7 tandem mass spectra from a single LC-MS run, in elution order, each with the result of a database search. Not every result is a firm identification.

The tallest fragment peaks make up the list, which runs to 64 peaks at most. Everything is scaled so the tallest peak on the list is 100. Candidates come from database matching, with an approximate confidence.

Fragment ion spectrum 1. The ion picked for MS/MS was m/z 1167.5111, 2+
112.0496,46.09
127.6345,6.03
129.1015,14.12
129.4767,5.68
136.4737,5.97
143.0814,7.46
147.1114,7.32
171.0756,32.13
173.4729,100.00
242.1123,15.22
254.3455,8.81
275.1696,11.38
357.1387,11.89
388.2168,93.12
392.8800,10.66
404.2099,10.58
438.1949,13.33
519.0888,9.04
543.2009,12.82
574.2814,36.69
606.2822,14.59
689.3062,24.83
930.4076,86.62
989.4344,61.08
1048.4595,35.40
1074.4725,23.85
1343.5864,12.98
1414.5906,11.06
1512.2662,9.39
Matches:
1. QPVYEEPSDEVEAM[+15.9949]TYLC[+57.0215]R isolated at M+2 - 25%
Annotated peaks:
930.4076 b8

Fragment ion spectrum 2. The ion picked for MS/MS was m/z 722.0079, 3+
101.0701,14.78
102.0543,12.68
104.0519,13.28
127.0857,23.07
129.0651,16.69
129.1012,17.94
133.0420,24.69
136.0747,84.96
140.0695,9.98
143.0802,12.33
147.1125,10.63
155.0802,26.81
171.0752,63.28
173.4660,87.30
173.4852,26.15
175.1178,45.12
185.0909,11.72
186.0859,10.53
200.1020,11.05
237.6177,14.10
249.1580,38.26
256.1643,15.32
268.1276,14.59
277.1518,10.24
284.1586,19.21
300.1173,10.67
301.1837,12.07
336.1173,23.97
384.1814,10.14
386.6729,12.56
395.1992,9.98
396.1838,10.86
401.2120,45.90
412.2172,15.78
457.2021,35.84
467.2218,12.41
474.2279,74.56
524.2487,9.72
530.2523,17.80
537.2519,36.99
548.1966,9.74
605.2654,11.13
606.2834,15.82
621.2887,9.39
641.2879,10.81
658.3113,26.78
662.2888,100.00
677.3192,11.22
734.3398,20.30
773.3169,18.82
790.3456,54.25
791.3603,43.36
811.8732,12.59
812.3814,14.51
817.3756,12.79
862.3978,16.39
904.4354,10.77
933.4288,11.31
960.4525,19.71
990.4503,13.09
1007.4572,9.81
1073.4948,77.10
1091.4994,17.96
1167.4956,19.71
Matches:
1. GAAGPP[+15.9949]GPP[+15.9949]GAAGTP[+15.9949]GLQGMP[+15.9949]GER - 65%
Annotated peaks:
101.0701 a2
102.0543 immonium E
104.0519 immonium M
127.0857 GP-CO internal
129.0651 b2
143.0802 AA internal
155.0802 GP internal
171.0752 P[+15.9949]G internal
175.1178 y1
186.0859 QG internal
200.1020 b3
237.6177 y4++
268.1276 GPP[+15.9949] internal
284.1586 P[+15.9949]GL internal
300.1173 P[+15.9949]GE internal
386.6729 y7-H2O++
412.2172 P[+15.9949]GLQ internal
457.2021 y4-NH3
467.2218 b6
474.2279 y4
524.2487 b7
537.2519 y10++
605.2654 y5
621.2887 b8
662.2888 y6
734.3398 b9
773.3169 y7-NH3
790.3456 y7
791.3603 b10
811.8732 y17-H2O++
812.3814 y17-H2O++ M+1
862.3978 b11
933.4288 b12
960.4525 y9
990.4503 b13
1073.4948 y10
1091.4994 b14

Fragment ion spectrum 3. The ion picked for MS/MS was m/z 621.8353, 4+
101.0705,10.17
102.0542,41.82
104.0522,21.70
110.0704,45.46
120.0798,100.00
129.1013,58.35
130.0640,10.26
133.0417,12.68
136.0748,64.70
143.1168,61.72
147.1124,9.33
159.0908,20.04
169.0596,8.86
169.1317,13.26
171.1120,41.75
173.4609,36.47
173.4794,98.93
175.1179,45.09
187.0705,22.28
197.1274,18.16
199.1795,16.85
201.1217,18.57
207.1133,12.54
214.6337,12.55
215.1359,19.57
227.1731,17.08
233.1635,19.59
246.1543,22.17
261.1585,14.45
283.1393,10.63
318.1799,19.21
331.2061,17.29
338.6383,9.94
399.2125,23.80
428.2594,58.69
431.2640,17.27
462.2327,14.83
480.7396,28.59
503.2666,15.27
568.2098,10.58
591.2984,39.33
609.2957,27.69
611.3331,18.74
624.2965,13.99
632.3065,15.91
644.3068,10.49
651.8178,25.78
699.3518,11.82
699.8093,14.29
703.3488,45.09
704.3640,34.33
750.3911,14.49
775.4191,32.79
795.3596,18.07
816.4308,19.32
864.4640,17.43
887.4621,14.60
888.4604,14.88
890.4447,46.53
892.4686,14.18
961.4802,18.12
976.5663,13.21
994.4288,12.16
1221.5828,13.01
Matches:
1. LGANSGLHIIIFDEIDAIC[+57.0215]KQR isolated at M+1 - 90%
Source protein: Vesicle-fusing ATPase (NSF, P46459) | Protein positions: 316-337
Annotated peaks:
101.0705 immonium Q
102.0542 immonium E
110.0704 immonium H
120.0798 immonium F
133.0417 immonium C(cam)
143.1168 a2
171.1120 b2
175.1179 y1
431.2640 y3
503.2666 y12+++
591.2984 y4
624.2965 y10++
750.3911 b8
775.4191 y6
890.4447 y7
976.5663 b10

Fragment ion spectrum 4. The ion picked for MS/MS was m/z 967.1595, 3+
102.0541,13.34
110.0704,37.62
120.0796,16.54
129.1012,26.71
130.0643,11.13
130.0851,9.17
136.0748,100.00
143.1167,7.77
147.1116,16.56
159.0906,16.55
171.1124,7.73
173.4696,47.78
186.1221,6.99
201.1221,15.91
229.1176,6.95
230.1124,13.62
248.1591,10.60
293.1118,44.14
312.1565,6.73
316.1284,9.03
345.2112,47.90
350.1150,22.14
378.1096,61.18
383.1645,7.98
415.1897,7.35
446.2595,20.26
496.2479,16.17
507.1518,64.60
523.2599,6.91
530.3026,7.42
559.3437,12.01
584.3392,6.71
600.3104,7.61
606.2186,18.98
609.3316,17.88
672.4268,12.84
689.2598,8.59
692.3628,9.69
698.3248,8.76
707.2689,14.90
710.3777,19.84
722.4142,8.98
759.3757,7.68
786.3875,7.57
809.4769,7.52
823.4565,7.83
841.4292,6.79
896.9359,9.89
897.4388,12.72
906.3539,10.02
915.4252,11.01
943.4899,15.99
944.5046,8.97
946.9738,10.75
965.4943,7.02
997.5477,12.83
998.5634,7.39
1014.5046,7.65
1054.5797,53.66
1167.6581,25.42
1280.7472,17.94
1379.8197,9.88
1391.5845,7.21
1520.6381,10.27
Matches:
1. C[+39.9949]AYEVTQANGKWEVLIGSTHILTPTK - 70%
Annotated peaks:
102.0541 immonium E
110.0704 immonium H
129.1012 y1-H2O
130.0851 y1-NH3
136.0748 immonium Y
143.1167 IG-CO internal
147.1116 y1
159.0906 immonium W
171.1124 IG internal
186.1221 GK internal
201.1221 VT internal
229.1176 EV internal
230.1124 TQ internal
248.1591 y2
293.1118 YE internal
316.1284 WE internal
345.2112 y3
350.1150 a3
378.1096 b3
383.1645 GSTH internal
415.1897 TQAN internal
446.2595 y4
507.1518 b4
559.3437 y5
584.3392 y11++
606.2186 b5
672.4268 y6
689.2598 b6-H2O
707.2689 b6
809.4769 y7
906.3539 b8
997.5477 y9
1054.5797 y10
1167.6581 y11
1280.7472 y12
1379.8197 y13
1391.5845 b12
1520.6381 b13

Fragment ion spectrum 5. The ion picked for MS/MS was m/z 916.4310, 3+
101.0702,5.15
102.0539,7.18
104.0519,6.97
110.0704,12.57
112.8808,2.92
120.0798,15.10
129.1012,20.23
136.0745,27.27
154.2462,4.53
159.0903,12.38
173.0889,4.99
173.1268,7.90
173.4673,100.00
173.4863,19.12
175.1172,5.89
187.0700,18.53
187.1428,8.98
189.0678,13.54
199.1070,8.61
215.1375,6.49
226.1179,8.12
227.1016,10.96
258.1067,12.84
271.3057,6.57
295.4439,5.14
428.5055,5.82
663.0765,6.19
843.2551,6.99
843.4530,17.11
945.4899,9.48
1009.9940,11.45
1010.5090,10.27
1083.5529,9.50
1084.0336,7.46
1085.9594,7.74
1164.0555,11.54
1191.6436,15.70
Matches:
1. DAAYC[+57.0215]FMSDHYLEVLREPAVFGR isolated at M+1 - 90%
Source protein: Kelch repeat and BTB domain-containing protein 11 (KBTBD11, O94819) | Protein positions: 253-275
Annotated peaks:
102.0539 immonium E
104.0519 immonium M
110.0704 immonium H
120.0798 immonium F
136.0745 immonium Y
175.1172 y1
187.0700 b2
258.1067 b3
843.4530 y14++
1009.9940 y17++

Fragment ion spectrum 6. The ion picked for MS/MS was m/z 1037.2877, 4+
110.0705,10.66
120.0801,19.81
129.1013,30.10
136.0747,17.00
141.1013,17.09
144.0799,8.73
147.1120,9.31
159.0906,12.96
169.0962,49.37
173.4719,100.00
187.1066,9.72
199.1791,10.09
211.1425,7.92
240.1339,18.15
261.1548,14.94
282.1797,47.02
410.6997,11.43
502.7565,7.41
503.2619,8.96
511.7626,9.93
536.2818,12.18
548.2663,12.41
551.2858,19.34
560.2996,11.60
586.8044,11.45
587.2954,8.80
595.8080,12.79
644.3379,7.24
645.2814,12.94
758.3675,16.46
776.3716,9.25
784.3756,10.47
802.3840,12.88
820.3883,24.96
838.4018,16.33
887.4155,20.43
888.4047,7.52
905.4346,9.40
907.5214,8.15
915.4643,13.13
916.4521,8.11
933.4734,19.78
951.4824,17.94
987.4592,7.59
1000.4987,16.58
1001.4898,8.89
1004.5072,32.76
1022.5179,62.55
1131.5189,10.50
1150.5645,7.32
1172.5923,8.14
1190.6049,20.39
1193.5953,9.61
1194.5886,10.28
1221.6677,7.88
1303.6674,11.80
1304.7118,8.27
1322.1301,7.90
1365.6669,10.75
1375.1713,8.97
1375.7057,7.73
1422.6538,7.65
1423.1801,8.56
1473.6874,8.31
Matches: unknown

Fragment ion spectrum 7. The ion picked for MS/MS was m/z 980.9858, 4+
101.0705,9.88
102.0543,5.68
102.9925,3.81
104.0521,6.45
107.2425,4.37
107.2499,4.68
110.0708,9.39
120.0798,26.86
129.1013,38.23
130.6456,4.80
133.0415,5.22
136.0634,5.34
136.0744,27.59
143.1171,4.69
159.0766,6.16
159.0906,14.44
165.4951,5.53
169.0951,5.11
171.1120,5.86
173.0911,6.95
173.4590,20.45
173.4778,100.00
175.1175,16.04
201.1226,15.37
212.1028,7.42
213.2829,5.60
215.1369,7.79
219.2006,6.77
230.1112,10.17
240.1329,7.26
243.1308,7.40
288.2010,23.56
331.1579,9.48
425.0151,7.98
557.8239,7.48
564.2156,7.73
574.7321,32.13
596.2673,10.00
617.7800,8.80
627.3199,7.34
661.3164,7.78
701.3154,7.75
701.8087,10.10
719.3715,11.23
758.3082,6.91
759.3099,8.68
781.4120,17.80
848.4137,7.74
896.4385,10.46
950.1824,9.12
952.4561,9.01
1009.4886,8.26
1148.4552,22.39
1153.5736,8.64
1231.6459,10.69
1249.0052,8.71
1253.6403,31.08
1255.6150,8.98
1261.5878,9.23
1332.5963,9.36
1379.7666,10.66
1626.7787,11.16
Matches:
1. VENHYDFQDIASVVALTQTYATAEPFIDSKYDIR isolated at M+1 - 90%
Source protein: Synapsin-2 (SYN2, Q92777) | Protein positions: 282-315
Annotated peaks:
101.0705 immonium Q
102.0543 immonium E
110.0708 immonium H
120.0798 immonium F
136.0744 immonium Y
175.1175 y1
201.1226 a2
288.2010 y2
331.1579 TQT internal
574.7321 b9++
627.3199 y10++
758.3082 b6
759.3099 b6 M+1
781.4120 y6
896.4385 y7
1009.4886 y17++
1148.4552 b9
1253.6403 y10

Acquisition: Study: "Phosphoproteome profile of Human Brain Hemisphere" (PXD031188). Species of origin: Homo sapiens. Tissue lysis with protease/phosphatase inhibitors, DTT/iodoacetamide, trypsin digestion, desalting, TiO2 phosphopeptide enrichment; label-free LC-MS/MS on Orbitrap Fusion, MaxQuant analysis. Conditions of this sample: material: brain, cerebellar vermis; hemisphere: left; extract: TiO2 phosphopeptide enrichment. Digestion of the proteins employed trypsin. Spectra from Orbitrap Fusion, fragmentation method HCD.